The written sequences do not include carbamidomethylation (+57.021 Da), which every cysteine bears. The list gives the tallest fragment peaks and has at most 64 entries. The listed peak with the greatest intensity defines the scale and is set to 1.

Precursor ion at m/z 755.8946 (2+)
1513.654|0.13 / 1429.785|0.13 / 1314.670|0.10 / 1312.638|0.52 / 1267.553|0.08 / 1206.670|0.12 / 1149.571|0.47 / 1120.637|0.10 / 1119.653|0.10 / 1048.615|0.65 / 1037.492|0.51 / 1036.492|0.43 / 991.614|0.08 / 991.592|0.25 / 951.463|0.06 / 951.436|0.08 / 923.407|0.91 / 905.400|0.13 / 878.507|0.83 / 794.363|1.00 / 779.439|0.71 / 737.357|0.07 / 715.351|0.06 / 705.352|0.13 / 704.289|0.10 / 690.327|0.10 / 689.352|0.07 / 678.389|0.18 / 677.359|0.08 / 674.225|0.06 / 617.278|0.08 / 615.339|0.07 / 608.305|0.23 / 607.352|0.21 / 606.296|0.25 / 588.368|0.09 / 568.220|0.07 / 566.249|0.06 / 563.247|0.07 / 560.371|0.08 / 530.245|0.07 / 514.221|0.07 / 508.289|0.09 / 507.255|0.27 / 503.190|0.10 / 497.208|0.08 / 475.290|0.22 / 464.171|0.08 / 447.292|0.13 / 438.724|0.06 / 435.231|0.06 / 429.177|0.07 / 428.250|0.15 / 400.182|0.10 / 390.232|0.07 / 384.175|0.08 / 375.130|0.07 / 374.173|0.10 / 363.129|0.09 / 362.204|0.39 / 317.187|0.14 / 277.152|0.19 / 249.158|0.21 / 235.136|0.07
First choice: VVYLLEGETWSSK (prob. 0.99)
Calculated monoisotopic mass: 1509.7715 Da
Precursor mass error: +2.1 ppm
Explained intensity: 43%
Cleavages seen: 8 of 12
Measured neutral mass: 1509.775 Da
Stretches of unproven order: W10-K13
Marked peaks: 507.255 [y4], 608.305 [y5], 737.357 [y6], 794.363 [y7], 923.407 [y8], 1036.492 [y9], 1149.571 [y10], 1312.638 [y11], 362.204 [b3], 475.290 [b4], 588.368 [b5], 905.400 [y8-H2O], 447.292 [a4], 1037.492 [y9 M+1]

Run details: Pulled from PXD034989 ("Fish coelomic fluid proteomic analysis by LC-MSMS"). Digestion: trypsin. Acquisition was done on timsTOF Pro.